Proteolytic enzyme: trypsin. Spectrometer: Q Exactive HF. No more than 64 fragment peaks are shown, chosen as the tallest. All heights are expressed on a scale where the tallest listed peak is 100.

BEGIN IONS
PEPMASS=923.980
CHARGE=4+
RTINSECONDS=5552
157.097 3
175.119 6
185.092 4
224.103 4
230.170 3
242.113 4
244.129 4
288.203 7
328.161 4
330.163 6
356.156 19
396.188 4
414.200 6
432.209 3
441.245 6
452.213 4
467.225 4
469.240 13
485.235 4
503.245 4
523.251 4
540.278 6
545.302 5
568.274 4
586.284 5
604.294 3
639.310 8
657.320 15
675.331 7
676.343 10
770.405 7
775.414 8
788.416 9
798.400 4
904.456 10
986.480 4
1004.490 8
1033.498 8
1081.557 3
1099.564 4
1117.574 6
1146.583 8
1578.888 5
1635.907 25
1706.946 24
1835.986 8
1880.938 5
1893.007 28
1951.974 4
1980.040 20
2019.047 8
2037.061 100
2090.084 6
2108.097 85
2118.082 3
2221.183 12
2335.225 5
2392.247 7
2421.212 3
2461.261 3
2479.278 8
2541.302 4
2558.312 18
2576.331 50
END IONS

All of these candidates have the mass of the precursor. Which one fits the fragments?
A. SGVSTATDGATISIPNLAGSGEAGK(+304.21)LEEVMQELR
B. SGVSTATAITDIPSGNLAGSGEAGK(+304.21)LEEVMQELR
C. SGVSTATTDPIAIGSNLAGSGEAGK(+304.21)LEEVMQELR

The answer is B, SGVSTATAITDIPSGNLAGSGEAGK(+304.21)LEEVMQELR.

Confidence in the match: confident
Peak identities: 157.10 int. GV; 175.12 y_1; 185.09 int. PS; 224.10 int. PSG-H2O; 242.11 int. PSG; 244.13 b_3; 288.20 y_2; 330.16 y_5-NH3++; 356.16 int. PSGN; 414.20 b_5-H2O; 432.21 b_5; 469.24 int. PSGNL; 485.24 b_6-H2O; 503.25 b_6; 540.28 int. PSGNLA; 545.30 y_4; 586.28 b_7-H2O; 604.29 b_7; 657.32 b_8-H2O; 675.33 b_8; 676.34 y_5; 770.41 b_9-H2O; 775.41 y_6; 788.42 b_9; 904.46 y_7; 986.48 b_11-H2O; 1004.49 b_11; 1033.50 y_8; 1099.56 b_12-H2O; 1117.57 b_12; 1146.58 y_9; 1578.89 y_10; 1635.91 y_11; 1706.95 y_12; 1835.99 y_13; 1893.01 y_14; 1980.04 y_15; 2019.05 y_16-H2O; 2037.06 y_16; 2090.08 y_17-H2O; 2108.10 y_17; 2221.18 y_18; 2335.23 y_19; 2392.25 y_20; 2461.26 y_21-H2O; 2479.28 y_21; 2558.31 y_22-H2O; 2576.33 y_22